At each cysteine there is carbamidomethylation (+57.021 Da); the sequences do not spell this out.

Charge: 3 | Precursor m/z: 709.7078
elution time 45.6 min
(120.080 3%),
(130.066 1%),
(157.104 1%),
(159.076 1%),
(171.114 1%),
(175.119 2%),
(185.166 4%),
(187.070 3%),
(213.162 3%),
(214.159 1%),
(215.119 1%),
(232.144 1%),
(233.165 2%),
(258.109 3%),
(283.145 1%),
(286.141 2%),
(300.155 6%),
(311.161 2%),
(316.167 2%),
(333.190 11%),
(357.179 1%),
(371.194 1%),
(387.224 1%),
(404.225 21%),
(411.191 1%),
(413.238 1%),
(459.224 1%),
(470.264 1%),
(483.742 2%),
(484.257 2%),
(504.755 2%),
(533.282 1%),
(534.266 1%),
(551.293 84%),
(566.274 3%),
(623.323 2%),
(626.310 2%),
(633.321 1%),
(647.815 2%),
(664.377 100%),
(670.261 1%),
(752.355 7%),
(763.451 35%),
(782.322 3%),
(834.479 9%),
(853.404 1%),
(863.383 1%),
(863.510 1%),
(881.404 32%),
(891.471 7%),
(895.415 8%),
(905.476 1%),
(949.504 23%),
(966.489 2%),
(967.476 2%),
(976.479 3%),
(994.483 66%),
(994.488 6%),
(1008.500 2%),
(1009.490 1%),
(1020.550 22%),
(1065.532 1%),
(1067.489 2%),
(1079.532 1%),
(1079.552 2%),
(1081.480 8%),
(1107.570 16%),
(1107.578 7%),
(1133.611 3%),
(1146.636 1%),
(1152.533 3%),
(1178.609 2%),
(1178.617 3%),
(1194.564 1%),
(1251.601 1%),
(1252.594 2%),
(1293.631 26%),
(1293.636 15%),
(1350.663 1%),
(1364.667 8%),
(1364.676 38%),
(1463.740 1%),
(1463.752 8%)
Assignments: immonium F at 120.08, int TG at 159.08, int AV at 171.11, y1 at 175.12, a2 at 185.17, int GE at 187.07, b2 at 213.16, y2 at 232.14, int ADA at 258.11, int DAV at 286.14, int LAD at 300.16, y3-NH3 at 316.17, y3 at 333.19, int ADAV at 357.18, int LADA at 371.19, y4 at 404.23, int LLAD at 413.24, y5-H2O at 533.28, y5-NH3 at 534.27, y5 at 551.29, b6 at 623.32, y6 at 664.38, b7 at 752.36, y7 at 763.45, y8 at 834.48, a8 at 853.40, b8-H2O at 863.38, b8 at 881.40, y9 at 949.50, a9 at 966.49, b9-H2O at 976.48, b9 at 994.48, y10 at 1020.55, b10 at 1107.57, y11 at 1133.61, b11 at 1178.61, b12 at 1293.63, b13 at 1364.67, b14 at 1463.74
Proposed sequence: VITDHGEELLADAVLFATGR 0.99
Chemical formula: C94H151N25O31
Intensity explained: 77%
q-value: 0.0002
Protein: Glutathione reductase (E5676_scaffold434G002600, A0A5A7U178)
Residues: 276-295
Taxon: Cucumis melo
Order taken from the database: V1-I2, T3-G6

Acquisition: The sample under study is from Cucumis melo var. momordica. The sample: material: phloem sap extracellular vesicles. Peptides were produced with trypsin as the protease. Spectrometer: TripleTOF 5600.